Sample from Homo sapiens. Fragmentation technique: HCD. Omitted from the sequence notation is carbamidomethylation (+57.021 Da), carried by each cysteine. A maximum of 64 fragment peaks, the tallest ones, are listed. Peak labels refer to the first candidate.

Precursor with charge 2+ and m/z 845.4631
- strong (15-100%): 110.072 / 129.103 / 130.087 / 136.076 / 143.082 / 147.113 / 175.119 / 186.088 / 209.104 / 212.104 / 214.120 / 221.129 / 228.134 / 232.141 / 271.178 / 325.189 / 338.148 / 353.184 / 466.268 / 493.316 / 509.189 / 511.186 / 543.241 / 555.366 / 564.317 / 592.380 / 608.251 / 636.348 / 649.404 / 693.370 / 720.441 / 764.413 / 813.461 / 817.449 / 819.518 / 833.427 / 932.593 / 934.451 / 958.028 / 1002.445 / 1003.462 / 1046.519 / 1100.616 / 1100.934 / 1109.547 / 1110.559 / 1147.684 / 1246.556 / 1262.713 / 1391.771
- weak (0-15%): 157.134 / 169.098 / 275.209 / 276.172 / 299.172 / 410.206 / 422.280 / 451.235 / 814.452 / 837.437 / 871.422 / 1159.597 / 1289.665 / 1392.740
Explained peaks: {"720.441": "y(7)", "129.103": "y(1)-H2O", "819.518": "y(8)", "493.316": "y(4)", "649.404": "y(6)", "932.593": "y(9)", "1262.713": "y(12)", "147.113": "y(1)", "1147.684": "y(11)", "186.088": "b(3)", "271.178": "a(4)", "130.087": "y(1)-NH3", "1391.771": "y(13)", "228.134": "int. VAG", "592.380": "y(5)", "543.241": "b(6)", "275.209": "y(2)", "422.280": "y(3)", "871.422": "b(9)", "299.172": "b(4)", "410.206": "b(5)-H2O"}
Peptide: GGALEDSQLVAGVAFKK
Estimated probability: 0.99
Chemical formula: C75H124N20O24
Taxon: Homo sapiens
Order not fixed by the main ion series: G1-A3, S7-Q8